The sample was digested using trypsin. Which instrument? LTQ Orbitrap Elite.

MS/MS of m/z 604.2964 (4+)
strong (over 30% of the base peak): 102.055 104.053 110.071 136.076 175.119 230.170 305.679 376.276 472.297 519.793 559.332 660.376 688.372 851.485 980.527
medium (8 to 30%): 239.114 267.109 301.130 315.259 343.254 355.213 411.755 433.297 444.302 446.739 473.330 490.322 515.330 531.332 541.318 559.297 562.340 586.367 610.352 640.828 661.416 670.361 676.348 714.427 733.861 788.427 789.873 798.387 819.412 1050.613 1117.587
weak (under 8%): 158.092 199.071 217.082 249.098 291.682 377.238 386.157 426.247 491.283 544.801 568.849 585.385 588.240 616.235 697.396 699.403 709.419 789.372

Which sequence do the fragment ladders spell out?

The precursor has m/z 604.2964 and charge 4+, which gives a neutral mass of 2413.156 Da.

The y ions, taken from the C-terminus, build up from water plus a proton (19.018):
y1 175.119: +156.101 = R
y? 515.330: +340.211 = a gap, left open
y? 586.367: +71.037 = A
y? 714.427: +128.060 = Q
y? 851.485: +137.058 = H
y? 980.527: +129.042 = E
y? 1117.587: +137.060 = H
The last y ion falls 1296.58 short of MH+, which corresponds to a gap, left open

b series, N-terminal end first, starting from the mass of a proton (1.007):
b1 343.254: +342.247 = L/I with the terminal +229.16
b2 472.297: +129.043 = E
b3 559.332: +87.035 = S
b4 688.372: +129.040 = E
b5 819.412: +131.040 = M

Across the two ladders, b 819.412 to the complement of y 1117.587: 478.17 = a gap, left open

Putting the steps together: [TMT6plex]-LESEM[478.17 Da]HEHQA[340.211 Da]R. This is not a full sequence. Leu and Ile weigh the same, so both are written L.

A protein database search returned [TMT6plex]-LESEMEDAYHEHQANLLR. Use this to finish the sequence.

- EDAY: calculated 478.170, observed 478.17
- NLL: calculated 340.211, observed 340.211
The peptide's calculated mass is 2413.154 Da.

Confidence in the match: very high, 99%
Fragment annotation: immonium E (102.055), immonium M (104.053), immonium H (110.071), immonium Y (136.076), y1-NH3 (158.092), y1 (175.119), ES-H2O internal (199.071), ES internal (217.082), intact tag (230.170), HE-CO internal (239.114), HE-H2O internal (249.098), HE internal (267.109), YH internal (301.130), a1 (315.259), b1 (343.254), y7++ (426.247), a2 (444.302), b2 (472.297), y4 (515.330), a3 (531.332), b3-H2O (541.318), y9++ (559.297), b3 (559.332), y5 (586.367), y10++ (640.828), a4 (660.376), b4-H2O (670.361), y11++ (676.348), b4 (688.372), y6-NH3 (697.396), y6 (714.427), y12++ (733.861), y13-H2O++ (789.372), y13-NH3++ (789.873), y13++ (798.387), b5 (819.412), y7 (851.485), y8 (980.527), y9 (1117.587)